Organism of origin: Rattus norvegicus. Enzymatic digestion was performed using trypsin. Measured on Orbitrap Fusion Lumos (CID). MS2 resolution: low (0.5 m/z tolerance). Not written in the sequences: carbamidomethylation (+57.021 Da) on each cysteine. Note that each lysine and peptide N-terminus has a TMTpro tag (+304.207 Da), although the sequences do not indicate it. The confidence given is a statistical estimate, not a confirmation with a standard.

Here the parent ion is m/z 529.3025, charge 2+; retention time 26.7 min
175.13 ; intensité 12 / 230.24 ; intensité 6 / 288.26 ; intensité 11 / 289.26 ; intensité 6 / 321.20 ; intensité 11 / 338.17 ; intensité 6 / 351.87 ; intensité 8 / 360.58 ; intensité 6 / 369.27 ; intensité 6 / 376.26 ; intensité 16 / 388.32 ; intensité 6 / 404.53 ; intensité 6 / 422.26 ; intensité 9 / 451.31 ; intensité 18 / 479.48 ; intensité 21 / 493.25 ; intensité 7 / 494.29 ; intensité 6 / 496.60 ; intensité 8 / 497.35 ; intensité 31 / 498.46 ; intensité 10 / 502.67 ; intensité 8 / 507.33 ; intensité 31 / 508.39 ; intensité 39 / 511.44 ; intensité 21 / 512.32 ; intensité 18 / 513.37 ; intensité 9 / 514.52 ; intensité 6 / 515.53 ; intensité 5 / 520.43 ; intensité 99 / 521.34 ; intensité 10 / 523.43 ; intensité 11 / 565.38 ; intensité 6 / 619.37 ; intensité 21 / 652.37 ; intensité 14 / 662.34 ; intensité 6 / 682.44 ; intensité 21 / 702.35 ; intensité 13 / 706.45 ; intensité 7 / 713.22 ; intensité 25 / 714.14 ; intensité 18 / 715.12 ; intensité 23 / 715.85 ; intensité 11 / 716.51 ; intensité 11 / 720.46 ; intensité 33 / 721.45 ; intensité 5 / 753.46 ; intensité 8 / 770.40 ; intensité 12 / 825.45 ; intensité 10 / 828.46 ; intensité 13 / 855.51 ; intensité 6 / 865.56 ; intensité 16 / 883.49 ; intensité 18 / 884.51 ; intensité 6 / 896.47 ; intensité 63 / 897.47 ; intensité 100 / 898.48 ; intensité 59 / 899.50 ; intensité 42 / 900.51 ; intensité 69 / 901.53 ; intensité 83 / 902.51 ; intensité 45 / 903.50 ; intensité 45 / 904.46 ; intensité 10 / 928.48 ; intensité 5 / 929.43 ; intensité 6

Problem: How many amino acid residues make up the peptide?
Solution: It contains 7 residues.

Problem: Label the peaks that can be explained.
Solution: 175.13 = y1, 338.17 = y2, 682.44 = y6, 376.26 = b1, 619.37 = b4, 720.46 = b5, 883.49 = b6, 321.20 = y2-NH3, 422.26 = y3-NH3, 702.35 = b5-H2O, 865.56 = b6-H2O, 855.51 = a6, 520.43 = parent-H2O²⁺, 721.45 = b5 13C, 884.51 = b6 13C

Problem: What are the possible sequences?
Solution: {"AGSVTYR": 0.95}